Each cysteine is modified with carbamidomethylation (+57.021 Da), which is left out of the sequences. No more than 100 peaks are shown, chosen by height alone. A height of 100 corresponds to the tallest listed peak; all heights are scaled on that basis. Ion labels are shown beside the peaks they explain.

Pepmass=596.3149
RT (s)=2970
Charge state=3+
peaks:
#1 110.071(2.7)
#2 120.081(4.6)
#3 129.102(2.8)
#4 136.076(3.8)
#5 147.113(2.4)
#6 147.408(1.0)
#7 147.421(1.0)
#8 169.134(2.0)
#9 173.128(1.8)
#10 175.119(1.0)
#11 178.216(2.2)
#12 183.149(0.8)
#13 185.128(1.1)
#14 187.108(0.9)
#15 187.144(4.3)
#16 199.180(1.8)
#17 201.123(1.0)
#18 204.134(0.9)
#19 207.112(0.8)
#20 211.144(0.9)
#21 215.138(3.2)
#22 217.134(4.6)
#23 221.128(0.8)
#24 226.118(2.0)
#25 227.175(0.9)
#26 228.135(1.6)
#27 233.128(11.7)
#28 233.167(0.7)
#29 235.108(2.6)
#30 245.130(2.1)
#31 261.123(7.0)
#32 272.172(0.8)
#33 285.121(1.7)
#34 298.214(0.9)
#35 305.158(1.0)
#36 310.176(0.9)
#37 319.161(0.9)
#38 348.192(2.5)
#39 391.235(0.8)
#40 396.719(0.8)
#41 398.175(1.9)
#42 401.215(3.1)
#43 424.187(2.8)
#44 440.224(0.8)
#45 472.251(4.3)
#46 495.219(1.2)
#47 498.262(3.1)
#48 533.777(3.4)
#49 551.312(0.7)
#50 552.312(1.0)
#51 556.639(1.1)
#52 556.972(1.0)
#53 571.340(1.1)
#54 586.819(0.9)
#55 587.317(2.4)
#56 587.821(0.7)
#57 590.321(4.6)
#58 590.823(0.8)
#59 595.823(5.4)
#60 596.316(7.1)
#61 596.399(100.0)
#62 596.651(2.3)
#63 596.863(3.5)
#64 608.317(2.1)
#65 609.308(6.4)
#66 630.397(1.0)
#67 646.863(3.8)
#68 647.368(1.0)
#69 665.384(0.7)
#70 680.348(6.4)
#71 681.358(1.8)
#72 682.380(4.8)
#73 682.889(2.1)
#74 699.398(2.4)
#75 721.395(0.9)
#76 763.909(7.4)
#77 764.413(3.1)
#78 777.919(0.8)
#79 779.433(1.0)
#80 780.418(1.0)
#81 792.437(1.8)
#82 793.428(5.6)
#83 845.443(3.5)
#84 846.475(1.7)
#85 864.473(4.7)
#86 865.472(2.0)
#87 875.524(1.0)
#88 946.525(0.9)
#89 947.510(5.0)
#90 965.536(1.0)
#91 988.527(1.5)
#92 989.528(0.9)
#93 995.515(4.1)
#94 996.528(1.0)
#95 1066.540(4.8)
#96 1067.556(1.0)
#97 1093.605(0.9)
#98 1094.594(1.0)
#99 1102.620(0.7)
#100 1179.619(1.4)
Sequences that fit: not identified
Observed mass: 1785.923 Da

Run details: Conditions of this sample: run type: standard; material: synthetic tryptic peptide pool. Data were collected with HCD fragmentation on Orbitrap Fusion ETD. Origin: chemical peptide synthesis.